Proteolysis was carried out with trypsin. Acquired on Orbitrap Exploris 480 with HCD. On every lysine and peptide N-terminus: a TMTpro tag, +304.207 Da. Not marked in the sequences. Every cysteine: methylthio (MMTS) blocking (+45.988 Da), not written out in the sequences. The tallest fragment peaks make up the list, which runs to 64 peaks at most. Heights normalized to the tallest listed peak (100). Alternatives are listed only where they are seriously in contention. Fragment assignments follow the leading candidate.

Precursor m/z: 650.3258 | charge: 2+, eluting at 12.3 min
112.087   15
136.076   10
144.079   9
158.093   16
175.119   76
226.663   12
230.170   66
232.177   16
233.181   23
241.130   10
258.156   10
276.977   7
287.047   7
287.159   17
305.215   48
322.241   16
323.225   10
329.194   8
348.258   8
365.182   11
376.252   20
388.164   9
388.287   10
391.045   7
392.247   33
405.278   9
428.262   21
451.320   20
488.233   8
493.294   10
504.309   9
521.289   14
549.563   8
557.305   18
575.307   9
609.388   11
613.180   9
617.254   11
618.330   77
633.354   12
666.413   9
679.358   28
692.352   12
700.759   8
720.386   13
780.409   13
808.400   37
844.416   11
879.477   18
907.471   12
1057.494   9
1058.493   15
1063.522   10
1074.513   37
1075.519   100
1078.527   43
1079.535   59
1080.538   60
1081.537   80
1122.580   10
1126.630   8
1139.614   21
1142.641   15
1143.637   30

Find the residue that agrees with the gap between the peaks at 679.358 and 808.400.
Gap of 129.042 observed, consistent with residue mass 129.043 for glutamate (E).

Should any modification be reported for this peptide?
Yes, the peptide bears oxidation on M8.

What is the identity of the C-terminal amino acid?
Arginine, R.

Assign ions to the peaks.
175.119 y1 +R, 392.247 b1 +S, 493.294 b2 +T, 679.358 b4 +GE, 808.400 b5 +E, 907.471 b6 +V, 158.093 y1-17, 258.156 y2-64, 329.194 y3-64, 428.262 y4-64, 557.305 y5-64, 844.416 y8-64, 780.409 a5, 879.477 a6, 618.330 precursor-64(2+), 112.087 immonium R-17, 305.215 intact tag

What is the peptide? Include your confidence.
* STGEEVAM(+15.99)R: 99%

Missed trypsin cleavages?
None were missed.

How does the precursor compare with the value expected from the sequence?
Against the calculated m/z of 650.3303, the error is -7.0 ppm.